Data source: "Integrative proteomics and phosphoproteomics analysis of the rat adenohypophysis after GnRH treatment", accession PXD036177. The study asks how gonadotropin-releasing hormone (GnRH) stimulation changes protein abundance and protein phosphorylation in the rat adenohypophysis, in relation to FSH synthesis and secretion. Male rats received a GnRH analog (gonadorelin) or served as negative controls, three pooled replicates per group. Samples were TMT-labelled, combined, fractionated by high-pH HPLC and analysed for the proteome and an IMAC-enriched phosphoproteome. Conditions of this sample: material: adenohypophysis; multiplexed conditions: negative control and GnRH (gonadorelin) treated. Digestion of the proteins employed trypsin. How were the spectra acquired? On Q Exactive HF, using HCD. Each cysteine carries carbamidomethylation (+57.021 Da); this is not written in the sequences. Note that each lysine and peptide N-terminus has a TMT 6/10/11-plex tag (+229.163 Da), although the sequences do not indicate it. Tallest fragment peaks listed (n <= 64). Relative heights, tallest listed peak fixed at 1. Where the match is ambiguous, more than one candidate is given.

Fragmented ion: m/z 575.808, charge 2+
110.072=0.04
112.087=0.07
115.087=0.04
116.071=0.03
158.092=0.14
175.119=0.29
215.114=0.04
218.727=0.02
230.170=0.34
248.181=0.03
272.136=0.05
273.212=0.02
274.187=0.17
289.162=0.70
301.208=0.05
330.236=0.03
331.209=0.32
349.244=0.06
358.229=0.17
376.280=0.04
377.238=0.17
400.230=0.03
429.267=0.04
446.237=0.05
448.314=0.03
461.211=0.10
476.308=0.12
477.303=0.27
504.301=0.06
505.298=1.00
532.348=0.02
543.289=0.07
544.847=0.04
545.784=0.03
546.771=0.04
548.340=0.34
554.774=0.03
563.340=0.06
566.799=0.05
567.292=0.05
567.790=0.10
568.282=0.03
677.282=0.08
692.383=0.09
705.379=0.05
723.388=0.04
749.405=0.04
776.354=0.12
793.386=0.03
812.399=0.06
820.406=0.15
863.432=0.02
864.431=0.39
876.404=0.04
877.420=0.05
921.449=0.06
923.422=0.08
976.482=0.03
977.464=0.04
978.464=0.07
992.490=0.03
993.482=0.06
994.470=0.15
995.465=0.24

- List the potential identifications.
  #1 QAFEN(deam)GVR (prob. 0.99)

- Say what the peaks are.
  * 230.170 = tag ion
* 548.340 = a3
* 331.209 = y3
* 175.119 = y1
* 274.187 = y2
* 358.229 = b1
* 820.406 = b5
* 158.092 = y1-NH3
* 776.354 = y7-NH3
* 112.087 = R-NH3 immonium
* 446.237 = y4
* 566.799 = precursor-H2O(2+)
* 705.379 = b4
* 877.420 = b6
* 567.292 = precursor-NH3(2+)
* 429.267 = b2
* 793.386 = y7
* 330.236 = a1

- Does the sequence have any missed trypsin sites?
  No missed cleavages.

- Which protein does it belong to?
  Proprotein convertase subtilisin/kexin type 5 (Pcsk5, P41413), residues 292 to 299.